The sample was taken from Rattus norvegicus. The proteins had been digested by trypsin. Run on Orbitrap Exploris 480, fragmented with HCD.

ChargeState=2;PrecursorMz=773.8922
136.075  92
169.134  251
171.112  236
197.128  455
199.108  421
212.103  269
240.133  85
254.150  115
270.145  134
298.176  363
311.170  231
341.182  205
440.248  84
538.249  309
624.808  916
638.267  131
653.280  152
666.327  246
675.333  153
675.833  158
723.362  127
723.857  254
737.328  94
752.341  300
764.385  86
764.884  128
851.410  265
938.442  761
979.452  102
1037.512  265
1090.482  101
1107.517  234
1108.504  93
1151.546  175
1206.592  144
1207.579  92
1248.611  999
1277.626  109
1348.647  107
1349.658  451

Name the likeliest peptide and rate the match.
TPAAVQELVLDNC[Methylthio]K (0.90)

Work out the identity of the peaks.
{"a2": 171.112, "b2": 199.108, "int PAA": 240.133, "b3": 270.145, "b4": 341.182, "b5": 440.248, "y5": 638.267, "y12-NH3²⁺": 666.327, "y13²⁺": 723.362, "y6": 737.328, "parent-H2O²⁺": 764.884, "y8": 979.452, "y9-NH3": 1090.482, "y9": 1107.517, "y10": 1206.592, "y11": 1277.626, "y12": 1348.647}
Another precursor seems to contribute: VPTPNVSVVDLTC[Methylthio]R (2+), giving b2 197.128, b3 298.176, y4 538.249, y5 653.280, y6 752.341, y7 851.410, y8 938.442, y9 1037.512, y11 1248.611, y12 1349.658